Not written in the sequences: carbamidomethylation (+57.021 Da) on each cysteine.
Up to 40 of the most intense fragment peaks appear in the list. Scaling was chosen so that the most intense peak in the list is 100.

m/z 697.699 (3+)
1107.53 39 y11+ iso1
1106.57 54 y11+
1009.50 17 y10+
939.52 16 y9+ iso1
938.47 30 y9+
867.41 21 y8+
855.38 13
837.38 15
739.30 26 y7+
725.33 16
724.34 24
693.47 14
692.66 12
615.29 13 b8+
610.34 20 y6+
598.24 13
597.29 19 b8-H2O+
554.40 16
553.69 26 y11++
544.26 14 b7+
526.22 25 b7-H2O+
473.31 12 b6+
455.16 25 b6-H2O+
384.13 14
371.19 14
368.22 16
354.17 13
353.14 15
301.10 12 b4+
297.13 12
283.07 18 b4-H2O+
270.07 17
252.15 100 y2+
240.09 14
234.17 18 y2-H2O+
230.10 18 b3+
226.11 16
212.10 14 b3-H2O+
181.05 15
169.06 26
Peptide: AASAATAAPTATPAAQESGTIPK[Label:13C(6)15N(2)], firm, 99%
Modifications: a heavy SILAC label on K23; Molecular formula: C82[13C]6H147N23[15N]2O33; Calculated mass: 2090.0735 Da; Bonds covered: 12 of 22; Protein: Alkyldihydroxyacetonephosphate synthase, peroxisomal (AGPS, O00116); Position in protein: 63-85; Precursor neutral mass: 2090.075 Da

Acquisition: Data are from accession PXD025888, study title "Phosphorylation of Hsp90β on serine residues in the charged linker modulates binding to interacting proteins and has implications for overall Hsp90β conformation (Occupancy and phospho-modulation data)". Taxon: Homo sapiens. Acquisition was done on Orbitrap Fusion. Fragment masses are of low resolution, good to about 0.5 m/z.